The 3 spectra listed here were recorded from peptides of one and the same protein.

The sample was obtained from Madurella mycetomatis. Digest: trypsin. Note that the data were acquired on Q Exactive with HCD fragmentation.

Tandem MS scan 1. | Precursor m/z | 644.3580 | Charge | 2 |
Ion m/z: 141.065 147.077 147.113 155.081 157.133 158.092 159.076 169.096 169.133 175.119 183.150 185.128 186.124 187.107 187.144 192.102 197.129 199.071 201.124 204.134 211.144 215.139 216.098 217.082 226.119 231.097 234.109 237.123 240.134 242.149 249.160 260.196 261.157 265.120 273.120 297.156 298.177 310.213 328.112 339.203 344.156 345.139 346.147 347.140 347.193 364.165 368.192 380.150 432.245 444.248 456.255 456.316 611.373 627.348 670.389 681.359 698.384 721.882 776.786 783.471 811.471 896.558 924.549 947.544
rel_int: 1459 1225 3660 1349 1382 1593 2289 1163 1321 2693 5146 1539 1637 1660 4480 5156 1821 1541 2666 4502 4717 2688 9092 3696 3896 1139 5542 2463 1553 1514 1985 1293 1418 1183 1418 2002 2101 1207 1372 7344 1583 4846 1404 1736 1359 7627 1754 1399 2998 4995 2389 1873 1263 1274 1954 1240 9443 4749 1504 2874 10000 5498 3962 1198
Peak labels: y1 147.113, y2 204.134, y3 364.165, b2 185.128, b4 456.255, b6 698.384, b7 811.471, b8 924.549, y2-H2O 186.124, y2-NH3 187.107, y3-NH3 347.140, b6-NH3 681.359, a2 157.133, a6 670.389, a7 783.471, a8 896.558
First choice: AIDRIELIC(cam)GK
Posterior probability: 99%

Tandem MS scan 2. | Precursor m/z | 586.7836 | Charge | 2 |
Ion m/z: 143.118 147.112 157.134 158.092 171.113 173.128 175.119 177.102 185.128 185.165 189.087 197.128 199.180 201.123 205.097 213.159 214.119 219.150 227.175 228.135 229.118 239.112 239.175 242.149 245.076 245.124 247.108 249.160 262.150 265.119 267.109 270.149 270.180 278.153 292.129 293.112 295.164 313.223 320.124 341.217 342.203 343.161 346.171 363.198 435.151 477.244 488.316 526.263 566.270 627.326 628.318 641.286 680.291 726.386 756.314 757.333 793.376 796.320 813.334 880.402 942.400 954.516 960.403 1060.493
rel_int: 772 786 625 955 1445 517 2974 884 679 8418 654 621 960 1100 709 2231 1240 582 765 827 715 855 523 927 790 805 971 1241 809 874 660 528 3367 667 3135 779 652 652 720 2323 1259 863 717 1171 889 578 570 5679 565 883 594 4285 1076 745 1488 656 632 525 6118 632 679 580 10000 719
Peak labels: y1 175.119, y2 262.150, y3 363.198, y4 526.263, y5 641.286, y6 756.314, y7 813.334, y8 960.403, b2 213.159, y1-NH3 158.092, y2-NH3 245.124, y3-NH3 346.171, y8-H2O 942.400, a2 185.165, FG-CO internal 177.102, TS internal 189.087, FG internal 205.097, YT-H2O internal 247.108, YT internal 265.119, FGD internal 320.124, FGDD internal 435.151
First choice: LVFGDDYTSR
Posterior probability: 99%

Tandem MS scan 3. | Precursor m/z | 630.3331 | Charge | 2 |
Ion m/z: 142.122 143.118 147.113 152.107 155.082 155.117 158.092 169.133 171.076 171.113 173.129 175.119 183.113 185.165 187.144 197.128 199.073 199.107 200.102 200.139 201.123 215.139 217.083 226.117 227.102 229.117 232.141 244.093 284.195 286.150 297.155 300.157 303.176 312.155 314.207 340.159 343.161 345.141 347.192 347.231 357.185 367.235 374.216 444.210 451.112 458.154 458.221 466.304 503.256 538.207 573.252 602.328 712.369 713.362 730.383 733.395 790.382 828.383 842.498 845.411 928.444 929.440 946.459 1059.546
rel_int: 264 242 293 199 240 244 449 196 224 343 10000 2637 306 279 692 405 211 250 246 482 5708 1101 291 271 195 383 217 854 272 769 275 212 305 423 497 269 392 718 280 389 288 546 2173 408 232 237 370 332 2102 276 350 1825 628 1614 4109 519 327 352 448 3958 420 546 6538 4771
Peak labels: y1 175.119, y2 303.176, y3 374.216, y4 503.256, y5 602.328, y6 730.383, y7 845.411, y8 946.459, y9 1059.546, b2 201.123, b3 314.207, y1-NH3 158.092, y2-NH3 286.150, y3-NH3 357.185, y6-H2O 712.369, y6-NH3 713.362, y7-NH3 828.383, y8-H2O 928.444, y8-NH3 929.440, b2-H2O 183.113, a2 173.129, IT-CO internal 187.144, IT-H2O internal 197.128, TD-H2O internal 199.073, AQ internal 200.102, IT internal 215.139, TD internal 217.083, VE internal 229.117, DQ internal 244.093, VEA internal 300.157, DQV internal 343.161, TDQ internal 345.141, TDQV internal 444.210, ITDQ internal 458.221
First choice: TVITDQVEAQR
Posterior probability: 99%

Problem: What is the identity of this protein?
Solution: UDP-glucose 4-epimerase (MMYC01_205873, A0A175W562).

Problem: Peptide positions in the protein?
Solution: AIDRIELICGK (43-53), TVITDQVEAQR (165-175), LVFGDDYTSR (234-243).

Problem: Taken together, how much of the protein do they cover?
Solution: Of 372 residues, they cover 32 (9%).